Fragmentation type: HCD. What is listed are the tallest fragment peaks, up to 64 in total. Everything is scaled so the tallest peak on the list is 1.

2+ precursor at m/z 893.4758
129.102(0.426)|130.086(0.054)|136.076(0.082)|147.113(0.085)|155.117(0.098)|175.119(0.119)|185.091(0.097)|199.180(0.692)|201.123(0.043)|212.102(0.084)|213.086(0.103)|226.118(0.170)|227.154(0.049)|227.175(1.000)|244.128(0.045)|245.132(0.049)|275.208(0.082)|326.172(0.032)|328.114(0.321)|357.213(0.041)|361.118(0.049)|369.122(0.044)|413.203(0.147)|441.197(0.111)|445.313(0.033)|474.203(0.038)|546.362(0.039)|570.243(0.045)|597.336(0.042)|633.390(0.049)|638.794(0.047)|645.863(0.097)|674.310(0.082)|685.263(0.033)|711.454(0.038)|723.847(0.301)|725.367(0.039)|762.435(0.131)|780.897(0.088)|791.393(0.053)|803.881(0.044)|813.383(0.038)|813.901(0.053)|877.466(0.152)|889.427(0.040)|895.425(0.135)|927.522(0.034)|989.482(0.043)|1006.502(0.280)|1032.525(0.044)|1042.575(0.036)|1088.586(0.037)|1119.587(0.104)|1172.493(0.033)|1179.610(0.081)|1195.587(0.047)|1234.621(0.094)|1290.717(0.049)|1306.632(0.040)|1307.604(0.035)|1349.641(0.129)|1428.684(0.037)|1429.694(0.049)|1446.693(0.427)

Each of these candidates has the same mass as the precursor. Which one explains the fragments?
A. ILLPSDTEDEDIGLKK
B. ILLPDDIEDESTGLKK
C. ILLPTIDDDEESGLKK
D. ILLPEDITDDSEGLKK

B, peptide ILLPDDIEDESTGLKK.

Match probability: 99%
Labelled peaks: 147.113 (y1), 275.208 (y2), 445.313 (y4), 546.362 (y5), 633.390 (y6), 762.435 (y7), 877.466 (y8), 1006.502 (y9), 1119.587 (y10), 1234.621 (y11), 1349.641 (y12), 1446.693 (y13), 723.847 (y13 2+), 227.175 (b2), 129.102 (y1-H2O), 130.086 (y1-NH3), 989.482 (y9-NH3), 1428.684 (y13-H2O), 199.180 (a2), 185.091 (internal PD-CO), 213.086 (internal PD), 326.172 (internal LPD), 328.114 (internal PDD), 441.197 (internal LPDD), 570.243 (internal PDDIE), 685.263 (internal PDDIED), 1429.694 (y13-H2O M+1)